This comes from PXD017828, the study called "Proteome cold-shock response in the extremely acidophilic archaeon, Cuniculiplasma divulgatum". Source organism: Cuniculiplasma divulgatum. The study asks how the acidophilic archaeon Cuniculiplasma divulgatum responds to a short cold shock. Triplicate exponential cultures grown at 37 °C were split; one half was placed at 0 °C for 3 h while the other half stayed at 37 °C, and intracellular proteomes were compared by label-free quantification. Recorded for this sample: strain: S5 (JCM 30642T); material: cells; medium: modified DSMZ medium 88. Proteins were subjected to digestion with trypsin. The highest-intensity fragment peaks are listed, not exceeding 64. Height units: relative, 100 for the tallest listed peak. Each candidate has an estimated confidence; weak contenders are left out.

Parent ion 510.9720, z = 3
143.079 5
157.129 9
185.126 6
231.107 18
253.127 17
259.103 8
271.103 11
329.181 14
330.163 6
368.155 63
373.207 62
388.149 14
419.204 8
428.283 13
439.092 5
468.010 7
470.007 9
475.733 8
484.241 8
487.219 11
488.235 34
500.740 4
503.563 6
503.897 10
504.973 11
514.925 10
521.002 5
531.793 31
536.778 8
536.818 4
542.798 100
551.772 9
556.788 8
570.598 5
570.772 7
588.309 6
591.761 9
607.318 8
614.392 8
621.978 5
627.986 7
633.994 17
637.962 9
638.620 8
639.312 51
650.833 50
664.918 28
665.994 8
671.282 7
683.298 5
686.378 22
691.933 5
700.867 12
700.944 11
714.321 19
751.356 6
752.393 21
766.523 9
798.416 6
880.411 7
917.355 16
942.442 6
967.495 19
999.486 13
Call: MATGLYKPLKPALK, 90%
Modified residues: none
Molecular formula: C72H123N17O17S
Monoisotopic mass: 1529.9004 Da
Precursor error: -4.0 ppm
Share of listed intensity explained: 8%
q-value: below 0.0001
Source protein: FeS assembly protein SufD (CPM_0642, A0A1N5TRT7)
Residues: 55-68
Residues whose order the peaks leave open: M1-A2, G4-K7, P8-K10, P11-K14
Ions assigned:
* 428.28 = y4
* 504.97 = precursor-H2O^3
* 614.39 = y11^2
* 664.92 = y12^2
* 691.93 = y13-NH3^2
* 766.52 = y7